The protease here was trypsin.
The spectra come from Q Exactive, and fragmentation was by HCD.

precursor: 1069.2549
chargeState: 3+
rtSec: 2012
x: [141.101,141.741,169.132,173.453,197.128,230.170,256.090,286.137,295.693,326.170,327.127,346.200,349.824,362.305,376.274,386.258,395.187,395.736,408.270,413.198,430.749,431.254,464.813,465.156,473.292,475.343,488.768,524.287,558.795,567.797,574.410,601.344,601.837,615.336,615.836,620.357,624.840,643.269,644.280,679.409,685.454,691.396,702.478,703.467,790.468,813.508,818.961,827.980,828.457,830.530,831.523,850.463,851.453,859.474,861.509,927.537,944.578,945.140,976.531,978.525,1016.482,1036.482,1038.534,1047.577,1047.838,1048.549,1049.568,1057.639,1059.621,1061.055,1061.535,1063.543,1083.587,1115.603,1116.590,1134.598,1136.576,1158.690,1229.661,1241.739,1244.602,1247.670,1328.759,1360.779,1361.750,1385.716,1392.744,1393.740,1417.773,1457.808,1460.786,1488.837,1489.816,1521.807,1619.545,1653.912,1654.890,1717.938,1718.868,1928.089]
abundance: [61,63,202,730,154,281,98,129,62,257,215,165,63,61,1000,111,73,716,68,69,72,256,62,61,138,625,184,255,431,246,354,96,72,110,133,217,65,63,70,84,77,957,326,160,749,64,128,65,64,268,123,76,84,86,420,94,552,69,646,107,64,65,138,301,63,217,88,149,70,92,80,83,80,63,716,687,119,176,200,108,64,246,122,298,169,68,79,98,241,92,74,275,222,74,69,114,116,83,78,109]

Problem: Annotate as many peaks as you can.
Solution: y1 = 376.274, y2 = 475.343, y3 = 574.410, y4 = 702.478, y5 = 830.530, y6 = 944.578, y7 = 1057.639, y8 = 1158.690, y11 = 1521.807, y13 = 1717.938, y13²⁺ = 859.474, y19²⁺ = 1115.603, b2 = 386.258, b3 = 473.292, b4 = 620.357, b5 = 691.396, b6 = 790.468, b7 = 861.509, b8 = 976.531, b9 = 1047.577, b10 = 1134.598, b11 = 1247.670, b12 = 1360.779, b13 = 1417.773, b14 = 1488.837, y4-NH3 = 685.454, y5-NH3 = 813.508, y6-NH3 = 927.537, y9-CH4SO = 1241.739, y11-CH4SO = 1457.808, y13-H2O²⁺ = 850.463, b10-H2O = 1116.590, b11-H2O = 1229.661, internal-PV-CO = 169.132, internal-PV = 197.128, internal-VAD = 286.137, internal-PVE = 326.170, tag ion = 230.170

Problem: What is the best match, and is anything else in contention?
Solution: [TMT6plex]-GVSFAVADASILGAPVESM[Oxidation]TLNQQVVK[TMT6plex]
Assignment confidence: 0.99